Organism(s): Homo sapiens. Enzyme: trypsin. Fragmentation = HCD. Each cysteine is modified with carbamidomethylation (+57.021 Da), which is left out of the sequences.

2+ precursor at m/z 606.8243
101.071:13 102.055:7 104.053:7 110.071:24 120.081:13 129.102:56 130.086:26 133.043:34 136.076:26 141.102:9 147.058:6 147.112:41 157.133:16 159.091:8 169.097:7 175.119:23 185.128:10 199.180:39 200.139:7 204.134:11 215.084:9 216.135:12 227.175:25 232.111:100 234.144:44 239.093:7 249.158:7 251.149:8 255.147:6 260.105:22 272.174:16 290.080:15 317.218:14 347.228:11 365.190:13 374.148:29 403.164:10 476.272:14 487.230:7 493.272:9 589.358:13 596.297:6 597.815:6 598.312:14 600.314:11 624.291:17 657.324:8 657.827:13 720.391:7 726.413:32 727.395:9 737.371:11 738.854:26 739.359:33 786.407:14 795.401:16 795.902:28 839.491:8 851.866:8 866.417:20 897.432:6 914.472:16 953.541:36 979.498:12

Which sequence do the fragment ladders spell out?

A precursor at m/z 606.8243 with charge 2+ means a neutral mass of 1211.634 Da.

y fragments, read from the C-terminus, starting with one water and one proton (19.018):
y1 147.112: +128.094 = K
y2 234.144: +87.032 = S
y3 347.228: +113.084 = L/I
y4 476.272: +129.044 = E
y5 589.358: +113.086 = L/I
y6 726.413: +137.055 = H
y7 839.491: +113.078 = L/I
y8 953.541: +114.050 = N
From the last y ion to the whole peptide (MH+): 259.10 = a gap that could be C(+57.02) + V, or M + Q

The b ladder begins at 1.007 (a proton) and is read from the N-terminus:
b2 260.105: +259.098 = a gap that could be C(+57.02) + V, or M + Q
b3 374.148: +114.043 = N
b4 487.230: +113.082 = L/I
b5 624.291: +137.061 = H
b6 737.371: +113.080 = L/I
b7 866.417: +129.046 = E
b8 979.498: +113.081 = L/I
Beyond the last b ion, up to the whole peptide (MH+, less water): 215.13 = a gap that could be K + S

These singly charged ions give only part of the sequence: <259.098>NLHLELSK. L stands for leucine or isoleucine, which have the same mass.

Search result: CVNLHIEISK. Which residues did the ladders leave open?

- C[Carbamidomethyl]V: calculated 259.099, observed 259.098
Whole peptide: calculated 1211.633 Da, measured 1211.634.

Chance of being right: 99%
Peak labels:
102.055	imm E
110.071	imm H
129.102	y1-H2O
130.086	y1-NH3
133.043	a1
147.112	y1
216.135	y2-H2O
232.111	a2
234.144	y2
251.149	int(LH)
260.105	b2
347.228	y3
365.190	int(NLH)
374.148	b3
476.272	y4
487.230	b4
493.272	int(LHIE)
589.358	y5
596.297	a5
597.815	precursor-H2O++
598.312	precursor-NH3++
624.291	b5
726.413	y6
737.371	b6
839.491	y7
866.417	b7
953.541	y8
979.498	b8